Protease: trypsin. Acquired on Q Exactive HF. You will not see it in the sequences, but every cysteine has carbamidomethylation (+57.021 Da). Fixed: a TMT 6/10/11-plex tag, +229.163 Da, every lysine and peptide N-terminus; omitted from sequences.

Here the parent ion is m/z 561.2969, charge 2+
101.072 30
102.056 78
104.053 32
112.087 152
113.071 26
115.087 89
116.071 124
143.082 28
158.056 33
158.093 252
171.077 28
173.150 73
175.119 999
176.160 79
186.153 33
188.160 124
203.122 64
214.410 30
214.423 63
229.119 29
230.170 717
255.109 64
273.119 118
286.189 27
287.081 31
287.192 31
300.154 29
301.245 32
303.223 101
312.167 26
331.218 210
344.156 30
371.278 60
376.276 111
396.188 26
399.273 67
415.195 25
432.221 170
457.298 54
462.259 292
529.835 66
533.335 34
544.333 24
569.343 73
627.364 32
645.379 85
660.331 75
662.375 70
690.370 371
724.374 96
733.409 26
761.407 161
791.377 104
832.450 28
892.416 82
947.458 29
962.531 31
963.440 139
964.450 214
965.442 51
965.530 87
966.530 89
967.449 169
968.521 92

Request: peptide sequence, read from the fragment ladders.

The precursor sits at m/z 561.2969 with charge 2+, so the neutral mass is 1120.579 Da.

Start at 19.018 (water plus a proton) and follow the y series from the C-terminus:
y1 175.119: +156.101 = R
y(n) 432.221: +257.102 = maybe A + W, or C(+57.02) + P, or E + Q; order not shown
y(n) 660.331: +228.110 = maybe D + L/I, or E + V, or M + P; order not shown
y(n) 791.377: +131.046 = M
From the final y ion to the whole peptide (MH+): 330.21 = T with the terminal +229.16

b-ion series, N-terminus onward, starting at 1.007 (a proton):
b1 331.218: +330.211 = T with the terminal +229.16
b2 462.259: +131.041 = M
b4 690.370: +228.111 = maybe D + L/I, or E + V, or M + P; order not shown
b5 761.407: +71.037 = A
b6 832.450: +71.043 = A
MH+ less water exceeds the last b ion by 271.13, corresponding to maybe D + R; order not shown

b 832.450 plus y 175.119 differs from the neutral mass plus two protons by 115.02 = D

These singly charged ions give only part of the sequence: TM<gap 228.111>AADR.

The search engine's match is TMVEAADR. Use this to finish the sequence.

Gap 228.111 -> VE (228.111)
Whole peptide: calculated 1120.575 Da, measured 1120.579.

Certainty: 99%
Peak labels:
102.056  immonium E
104.053  immonium M
112.087  immonium R-NH3
115.087  internal-AA-CO
143.082  internal-AA
158.093  y1-NH3
175.119  y1
229.119  internal-VE
230.170  whole tag
273.119  y2-NH3
300.154  internal-VEA
303.223  a1
331.218  b1
344.156  y3-NH3
396.188  y7^2
415.195  y4-NH3
432.221  y4
462.259  b2
533.335  a3
660.331  y6
662.375  a4
690.370  b4
733.409  a5
761.407  b5
791.377  y7
832.450  b6